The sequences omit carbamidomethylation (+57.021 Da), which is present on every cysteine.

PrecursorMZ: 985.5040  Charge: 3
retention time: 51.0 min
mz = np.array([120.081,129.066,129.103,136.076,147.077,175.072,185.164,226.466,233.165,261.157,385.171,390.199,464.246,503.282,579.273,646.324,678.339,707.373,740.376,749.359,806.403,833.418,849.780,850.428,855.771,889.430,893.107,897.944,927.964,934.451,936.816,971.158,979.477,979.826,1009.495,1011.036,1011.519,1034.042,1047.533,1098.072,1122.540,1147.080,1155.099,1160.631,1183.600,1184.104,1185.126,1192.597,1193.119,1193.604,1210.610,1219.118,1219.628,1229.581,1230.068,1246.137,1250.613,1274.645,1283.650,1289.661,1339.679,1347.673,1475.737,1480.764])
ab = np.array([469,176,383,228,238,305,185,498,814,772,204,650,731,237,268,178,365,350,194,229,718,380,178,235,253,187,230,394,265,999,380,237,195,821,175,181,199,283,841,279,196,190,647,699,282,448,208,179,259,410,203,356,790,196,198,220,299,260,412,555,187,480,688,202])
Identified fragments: none made
Likeliest peptide: unidentified

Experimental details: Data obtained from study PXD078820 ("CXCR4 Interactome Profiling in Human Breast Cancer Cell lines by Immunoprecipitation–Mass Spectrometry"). The sample derives from Homo sapiens. Enzyme used for proteolysis: trypsin. Instrument: Q Exactive HF, HCD.